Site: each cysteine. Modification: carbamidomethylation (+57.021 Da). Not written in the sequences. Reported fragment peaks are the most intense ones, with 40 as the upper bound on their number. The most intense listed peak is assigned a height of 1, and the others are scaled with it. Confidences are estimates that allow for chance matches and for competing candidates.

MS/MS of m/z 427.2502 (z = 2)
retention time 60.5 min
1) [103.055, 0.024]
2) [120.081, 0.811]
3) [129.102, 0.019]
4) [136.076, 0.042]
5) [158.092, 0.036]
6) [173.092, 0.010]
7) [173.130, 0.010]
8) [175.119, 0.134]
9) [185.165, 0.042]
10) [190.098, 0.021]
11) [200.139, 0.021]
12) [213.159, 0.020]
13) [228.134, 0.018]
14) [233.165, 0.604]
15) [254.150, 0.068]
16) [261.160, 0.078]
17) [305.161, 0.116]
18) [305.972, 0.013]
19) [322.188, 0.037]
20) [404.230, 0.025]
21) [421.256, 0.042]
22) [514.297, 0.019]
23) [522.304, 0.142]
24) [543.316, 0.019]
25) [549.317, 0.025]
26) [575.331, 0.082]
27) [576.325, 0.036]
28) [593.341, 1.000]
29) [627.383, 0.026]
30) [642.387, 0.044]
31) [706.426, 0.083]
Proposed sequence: FIATVFR (0.99)
Modifications: none | Calculated mass: 852.4858 Da | Intensity explained: 87% | Backbone bonds with an ion: 6 of 6 | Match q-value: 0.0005 | Species: Clostridioides difficile | Neutral mass: 852.486 Da
Peak labels:
1) [103.055, 0.024] [none]
2) [120.081, 0.811] [F immonium]
3) [129.102, 0.019] [none]
4) [136.076, 0.042] [none]
5) [158.092, 0.036] [y1-NH3]
6) [173.092, 0.010] [AT internal]
7) [173.130, 0.010] [none]
8) [175.119, 0.134] [y1]
9) [185.165, 0.042] [none]
10) [190.098, 0.021] [none]
11) [200.139, 0.021] [none]
12) [213.159, 0.020] [none]
13) [228.134, 0.018] [none]
14) [233.165, 0.604] [a2]
15) [254.150, 0.068] [none]
16) [261.160, 0.078] [b2]
17) [305.161, 0.116] [y2-NH3]
18) [305.972, 0.013] [none]
19) [322.188, 0.037] [y2]
20) [404.230, 0.025] [y3-NH3]
21) [421.256, 0.042] [y3]
22) [514.297, 0.019] [none]
23) [522.304, 0.142] [y4]
24) [543.316, 0.019] [none]
25) [549.317, 0.025] [none]
26) [575.331, 0.082] [y5-H2O]
27) [576.325, 0.036] [none]
28) [593.341, 1.000] [y5]
29) [627.383, 0.026] [none]
30) [642.387, 0.044] [none]
31) [706.426, 0.083] [y6]

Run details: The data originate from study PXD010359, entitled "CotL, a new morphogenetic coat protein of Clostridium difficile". Taxonomy: Clostridioides difficile 630. Conditions of this sample: strain: 630; material: spores; extract: total spore proteins, urea 8 M. Enzyme used for proteolysis: trypsin. Instrument and fragmentation method: Q Exactive HF, HCD.